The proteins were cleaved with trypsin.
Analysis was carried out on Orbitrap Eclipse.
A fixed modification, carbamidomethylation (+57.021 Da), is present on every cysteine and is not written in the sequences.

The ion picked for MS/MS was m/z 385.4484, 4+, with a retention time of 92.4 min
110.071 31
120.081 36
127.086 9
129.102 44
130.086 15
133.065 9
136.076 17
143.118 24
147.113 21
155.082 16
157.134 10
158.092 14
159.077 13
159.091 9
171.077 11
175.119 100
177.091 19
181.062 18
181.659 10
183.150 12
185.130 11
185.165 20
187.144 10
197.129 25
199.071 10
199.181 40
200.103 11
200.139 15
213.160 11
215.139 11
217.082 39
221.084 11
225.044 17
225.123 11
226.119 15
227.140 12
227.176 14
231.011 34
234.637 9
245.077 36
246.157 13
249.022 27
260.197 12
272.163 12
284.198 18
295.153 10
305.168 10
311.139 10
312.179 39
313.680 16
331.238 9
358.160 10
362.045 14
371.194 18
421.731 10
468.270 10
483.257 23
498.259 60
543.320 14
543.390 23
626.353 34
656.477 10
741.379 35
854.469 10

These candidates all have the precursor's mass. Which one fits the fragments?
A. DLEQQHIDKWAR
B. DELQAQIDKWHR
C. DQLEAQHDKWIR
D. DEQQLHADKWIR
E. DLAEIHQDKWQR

B, namely DELQAQIDKWHR. Matched b and y ions stand at 3 for A, 10 for B, 2 for C, 2 for D and 1 for E.

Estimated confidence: 99%
Peak labels: 175.119 [y1], 312.179 [y2], 498.259 [y3], 626.353 [y4], 313.680 [y4²⁺], 741.379 [y5], 371.194 [y5²⁺], 854.469 [y6], 245.077 [b2], 358.160 [b3], 158.092 [y1-NH3], 295.153 [y2-NH3], 305.168 [y4-NH3²⁺], 483.257 [y7-NH3²⁺], 217.082 [a2], 110.071 [imm. H], 159.091 [imm. W]